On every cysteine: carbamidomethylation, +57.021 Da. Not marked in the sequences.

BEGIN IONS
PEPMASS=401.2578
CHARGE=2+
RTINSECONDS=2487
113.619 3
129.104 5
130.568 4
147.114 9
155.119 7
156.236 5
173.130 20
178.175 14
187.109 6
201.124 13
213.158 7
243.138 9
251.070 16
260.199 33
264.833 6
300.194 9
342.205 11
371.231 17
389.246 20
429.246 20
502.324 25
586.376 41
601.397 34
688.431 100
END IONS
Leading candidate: LSVIELK [99%]
Theoretical neutral mass: 800.5008 Da
Error: +0.4 ppm
Intensity explained: 72%
Bond coverage: 6 of 6
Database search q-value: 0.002
Neutral mass: 800.501 Da
Order not shown by the fragments: none
Fragment annotation:
129.104	y1-H2O
147.114	y1
173.130	a2
187.109	SV internal
201.124	b2
243.138	IE internal
260.199	y2
300.194	b3
342.205	VIE internal
371.231	y3-H2O
389.246	y3
502.324	y4
601.397	y5
688.431	y6

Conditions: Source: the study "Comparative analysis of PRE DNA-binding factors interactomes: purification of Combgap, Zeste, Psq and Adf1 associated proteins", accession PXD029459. The origin of the sample is Drosophila melanogaster. The sample: strain: S2 cells; material: nuclear extract; extract: immunoprecipitation eluate. The peptides result from digestion with trypsin. Instrument of acquisition: Orbitrap Fusion Lumos.